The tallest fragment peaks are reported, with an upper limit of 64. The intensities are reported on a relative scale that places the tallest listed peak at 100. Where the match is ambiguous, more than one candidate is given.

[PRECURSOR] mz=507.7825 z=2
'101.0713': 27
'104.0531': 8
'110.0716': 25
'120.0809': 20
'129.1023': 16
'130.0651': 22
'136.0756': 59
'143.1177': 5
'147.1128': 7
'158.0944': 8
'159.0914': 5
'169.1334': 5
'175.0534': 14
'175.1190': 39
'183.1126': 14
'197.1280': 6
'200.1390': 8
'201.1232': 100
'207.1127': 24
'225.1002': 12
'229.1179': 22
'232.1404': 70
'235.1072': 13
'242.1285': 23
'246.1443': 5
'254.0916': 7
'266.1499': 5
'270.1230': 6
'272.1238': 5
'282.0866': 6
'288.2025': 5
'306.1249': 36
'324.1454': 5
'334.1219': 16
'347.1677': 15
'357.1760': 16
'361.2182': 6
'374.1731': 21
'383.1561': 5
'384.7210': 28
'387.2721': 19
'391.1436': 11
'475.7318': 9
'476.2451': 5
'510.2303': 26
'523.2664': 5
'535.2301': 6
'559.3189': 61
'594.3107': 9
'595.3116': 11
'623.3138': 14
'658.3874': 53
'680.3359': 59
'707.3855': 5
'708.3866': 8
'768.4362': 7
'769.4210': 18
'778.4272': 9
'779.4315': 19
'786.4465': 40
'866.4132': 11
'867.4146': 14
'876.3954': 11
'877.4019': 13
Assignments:
- y1, 175.12
- y2, 288.20
- y3, 387.27
- y5, 559.32
- y6, 658.39
- y7, 786.45
- b2, 229.12
- b3, 357.18
- y1-17, 158.09
- y7-18, 768.44
- y7-17, 769.42
- y7-18^2+, 384.72
- a2, 201.12
- internal-VGD, 272.12
- imm Q, 101.07
Match: DIQVGDVIR - almost certain, 99%
Formula: C43H75N13O15 | Precursor error: -0.1 ppm | Explained intensity: 38% | Bond coverage: 6 of 8 | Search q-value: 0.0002 | From protein: Phospholipid-transporting ATPase IC (Atp8b1, Q148W0) | Protein positions: 193-201 | Organism: Mus musculus | Residues whose order the peaks leave open: D1-I2, G5-D6
Probable co-eluting peptide: M[+15.9949]WGLYDGR/2 at m/z 507.23, with y2 232.14, b2 334.12, y3 347.17, b3 391.14, y4 510.23, y5 623.31, y6 680.34, y7 866.41

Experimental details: Biological source: Mus musculus. Experimental condition: genotype: wild type; material: intestine; extract: integral membrane fraction (carbonate-extracted); time: adult. Proteins were subjected to digestion with trypsin.